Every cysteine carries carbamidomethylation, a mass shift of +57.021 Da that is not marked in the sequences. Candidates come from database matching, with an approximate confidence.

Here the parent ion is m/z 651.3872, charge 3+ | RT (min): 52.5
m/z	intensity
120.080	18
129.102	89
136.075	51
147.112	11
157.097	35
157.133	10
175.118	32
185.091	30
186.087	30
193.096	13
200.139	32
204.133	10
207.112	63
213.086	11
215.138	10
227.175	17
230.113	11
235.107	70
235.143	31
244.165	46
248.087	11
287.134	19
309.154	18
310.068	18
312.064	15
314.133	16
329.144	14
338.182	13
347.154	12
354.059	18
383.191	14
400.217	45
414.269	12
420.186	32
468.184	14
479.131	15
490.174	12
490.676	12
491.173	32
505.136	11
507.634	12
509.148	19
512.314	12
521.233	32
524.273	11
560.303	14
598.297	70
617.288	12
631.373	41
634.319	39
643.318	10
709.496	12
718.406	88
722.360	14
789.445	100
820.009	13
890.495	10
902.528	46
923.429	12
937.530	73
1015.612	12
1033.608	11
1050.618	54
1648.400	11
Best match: SPEPIKATLILASSTAKPK (99%)
Modifications: none; Chemical formula: C88H154N22O27; Error: +2.2 ppm; Intensity explained: 40%; Backbone bonds with an ion: 10 of 18; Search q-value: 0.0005; Taxon: Saccharomyces cerevisiae
Assignments:
120.080	18	none
129.102	89	y1-H2O
136.075	51	none
147.112	11	y1
157.097	35	a2
157.133	10	none
175.118	32	none
185.091	30	b2
186.087	30	none
193.096	13	none
200.139	32	none
204.133	10	none
207.112	63	none
213.086	11	none
215.138	10	none
227.175	17	none
230.113	11	none
235.107	70	none
235.143	31	none
244.165	46	y2
248.087	11	none
287.134	19	none
309.154	18	none
310.068	18	none
312.064	15	none
314.133	16	b3
329.144	14	none
338.182	13	none
347.154	12	int ASST
354.059	18	none
383.191	14	none
400.217	45	none
414.269	12	int IKAT
420.186	32	none
468.184	14	none
479.131	15	none
490.174	12	none
490.676	12	none
491.173	32	none
505.136	11	none
507.634	12	none
509.148	19	none
512.314	12	none
521.233	32	none
524.273	11	b5
560.303	14	none
598.297	70	none
617.288	12	none
631.373	41	y6
634.319	39	none
643.318	10	none
709.496	12	none
718.406	88	y7
722.360	14	none
789.445	100	y8
820.009	13	y16²⁺
890.495	10	none
902.528	46	y9
923.429	12	none
937.530	73	b9
1015.612	12	y10
1033.608	11	none
1050.618	54	b10
1648.400	11	none

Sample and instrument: Taxonomy: Saccharomyces cerevisiae. The study compares the two isoforms of the yeast oligosaccharyltransferase complex, containing either Ost3p or Ost6p, purified from engineered strains that express only one isoform. Mass spectrometry of the purified complexes measured glycosylation site occupancy (after EndoH treatment) and site-specific glycan profiles on the complex glycoproteins Stt3p, Wbp1p and Ost1p. Kinetic assays with synthetic peptides and lipid-linked oligosaccharides were done separately by UPLC. The sample was digested using trypsin. Instrument: Q Exactive, HCD.